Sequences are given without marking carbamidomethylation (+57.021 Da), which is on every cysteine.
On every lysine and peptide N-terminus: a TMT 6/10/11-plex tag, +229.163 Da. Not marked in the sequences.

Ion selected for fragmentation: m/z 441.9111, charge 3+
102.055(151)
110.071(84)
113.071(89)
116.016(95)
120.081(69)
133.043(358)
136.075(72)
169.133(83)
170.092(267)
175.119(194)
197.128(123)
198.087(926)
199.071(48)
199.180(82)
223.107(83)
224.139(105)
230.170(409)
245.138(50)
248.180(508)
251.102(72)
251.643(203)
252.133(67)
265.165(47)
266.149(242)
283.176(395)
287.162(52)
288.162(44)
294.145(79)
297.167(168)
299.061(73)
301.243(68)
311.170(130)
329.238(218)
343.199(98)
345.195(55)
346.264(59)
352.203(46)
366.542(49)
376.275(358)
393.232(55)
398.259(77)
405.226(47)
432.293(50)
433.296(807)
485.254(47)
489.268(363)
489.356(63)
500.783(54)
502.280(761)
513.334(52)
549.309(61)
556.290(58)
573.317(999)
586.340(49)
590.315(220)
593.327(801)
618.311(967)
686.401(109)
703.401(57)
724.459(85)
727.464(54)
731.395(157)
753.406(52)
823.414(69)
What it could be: {"VCEICGK": "very high"}
PTMs: only the fixed ones | Formula: C50[13C]8H100N12[15N]2O16S2 | Theoretical neutral mass: 1322.7092 Da | Matched intensity: 41% | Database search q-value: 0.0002 | Taxon: Oceanidesulfovibrio marinus
Peak assignments:
mz,ion
102.055,immonium E
133.043,immonium C(cam)
230.170,cleaved tag
297.167,y(3)(2+)
301.243,a(1)
329.238,b(1)
345.195,y(4)-NH3(2+)
376.275,y(1)
433.296,y(2)
489.268,b(2)
590.315,a(3)
593.327,y(3)
618.311,b(3)
703.401,a(4)
731.395,b(4)

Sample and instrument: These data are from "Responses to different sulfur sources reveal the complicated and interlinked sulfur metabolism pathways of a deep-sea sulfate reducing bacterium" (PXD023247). Species sampled: Oceanidesulfovibrio marinus. Sample details: run type: fraction series; strain: CS1; material: cells. Protein digestion was performed with trypsin. The spectra come from Q Exactive Plus, and fragmentation was by HCD.